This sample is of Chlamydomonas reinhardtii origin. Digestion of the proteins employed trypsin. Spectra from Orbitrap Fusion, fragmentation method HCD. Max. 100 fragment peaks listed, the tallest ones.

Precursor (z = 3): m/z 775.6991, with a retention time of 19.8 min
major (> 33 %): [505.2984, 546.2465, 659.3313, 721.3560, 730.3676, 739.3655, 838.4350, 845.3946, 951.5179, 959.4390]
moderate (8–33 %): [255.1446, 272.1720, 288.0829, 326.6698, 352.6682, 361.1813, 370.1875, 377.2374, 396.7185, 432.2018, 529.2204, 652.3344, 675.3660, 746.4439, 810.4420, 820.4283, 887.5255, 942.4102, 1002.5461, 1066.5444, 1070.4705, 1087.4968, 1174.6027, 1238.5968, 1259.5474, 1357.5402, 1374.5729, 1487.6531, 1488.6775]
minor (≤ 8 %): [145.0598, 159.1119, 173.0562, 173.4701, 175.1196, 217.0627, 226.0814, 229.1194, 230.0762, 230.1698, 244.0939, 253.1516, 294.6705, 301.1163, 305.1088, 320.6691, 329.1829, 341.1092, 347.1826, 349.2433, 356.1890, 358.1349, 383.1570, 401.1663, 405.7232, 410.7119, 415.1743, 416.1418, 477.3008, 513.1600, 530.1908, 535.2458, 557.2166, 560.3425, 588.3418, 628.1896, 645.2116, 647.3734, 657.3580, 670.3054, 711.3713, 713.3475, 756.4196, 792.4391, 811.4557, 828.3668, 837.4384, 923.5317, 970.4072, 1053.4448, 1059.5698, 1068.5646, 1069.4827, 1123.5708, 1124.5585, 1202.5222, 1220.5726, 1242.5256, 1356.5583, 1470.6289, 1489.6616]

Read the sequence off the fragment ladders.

At charge 3+, a precursor m/z of 775.6991 gives a neutral mass of 2324.075 Da.

From the C-terminus, the y series, with water plus one proton (19.018) as its origin:
y1 175.1196: +156.1018 = R
y2 272.1720: +97.0524 = P
y3 432.2018: +160.0298 = C(+57.02)
y4 546.2465: +114.0447 = N
y5 659.3313: +113.0848 = L/I
y6 730.3676: +71.0363 = A
y7 845.3946: +115.0270 = D
y8 959.4390: +114.0444 = N
y9 1087.4968: +128.0578 = Q
y10 1202.5222: +115.0254 = D
y11 1259.5474: +57.0252 = G
y12 1374.5729: +115.0255 = a mass that would fit D
y13 1487.6531: +113.0802 = L/I
Beyond the last y ion, up to the whole peptide (MH+): 837.43 = a gap (residues unknown)

b series, read from the N-terminus, starting from a proton (1.007):
b1 377.2374: +376.2301 = F with the terminal +229.16
b2 505.2984: +128.0610 = Q
b3 652.3344: +147.0360 = M(+15.99)
b4 739.3655: +87.0311 = S
b5 838.4350: +99.0695 = V
b6 951.5179: +113.0829 = L/I
b7 1066.5444: +115.0265 = a mass that would fit D
b8 1123.5708: +57.0264 = G
b9 1238.5968: +115.0260 = D

Combined: (tmt)-FQM(ox)SVL{115.0265}GDQNDALNC(cam)PR. These steps give only the mass of each gap. L stands for leucine or isoleucine, which have the same mass.

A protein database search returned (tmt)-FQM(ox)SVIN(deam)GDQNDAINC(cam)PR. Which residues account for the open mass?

115.0265 = N(deam) (calculated 115.027)
Calculated mass 2324.073 Da; observed 2324.075 Da.

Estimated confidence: confident, 99%
Explained peaks: 175.1196 = y1 | 272.1720 = y2 | 432.2018 = y3 | 546.2465 = y4 | 659.3313 = y5 | 730.3676 = y6 | 845.3946 = y7 | 959.4390 = y8 | 1087.4968 = y9 | 1202.5222 = y10 | 1259.5474 = y11 | 1374.5729 = y12 | 1487.6531 = y13 | 377.2374 = b1 | 505.2984 = b2 | 652.3344 = b3 | 739.3655 = b4 | 838.4350 = b5 | 951.5179 = b6 | 1066.5444 = b7 | 1123.5708 = b8 | 1238.5968 = b9 | 255.1446 = y2-NH3 | 415.1743 = y3-NH3 | 529.2204 = y4-NH3 | 713.3475 = y6-NH3 | 828.3668 = y7-NH3 | 942.4102 = y8-NH3 | 1069.4827 = y9-H2O | 1070.4705 = y9-NH3 | 535.2458 = y9-H2O²⁺ | 1242.5256 = y11-NH3 | 1356.5583 = y12-H2O | 1357.5402 = y12-NH3 | 1470.6289 = y13-NH3 | 675.3660 = b4-CH4SO | 721.3560 = b4-H2O | 820.4283 = b5-H2O | 887.5255 = b6-CH4SO | 1002.5461 = b7-CH4SO | 1059.5698 = b8-CH4SO | 1174.6027 = b9-CH4SO | 349.2433 = a1 | 477.3008 = a2 | 711.3713 = a4 | 810.4420 = a5 | 145.0598 = int N(deam)G-CO | 173.0562 = int N(deam)G | 229.1194 = int IN(deam) | 230.0762 = int ND | 244.0939 = int DQ | 288.0829 = int N(deam)GD | 301.1163 = int GDQ | 358.1349 = int DQN | 401.1663 = int IN(deam)GD | 416.1418 = int N(deam)GDQ | 230.1698 = tag ion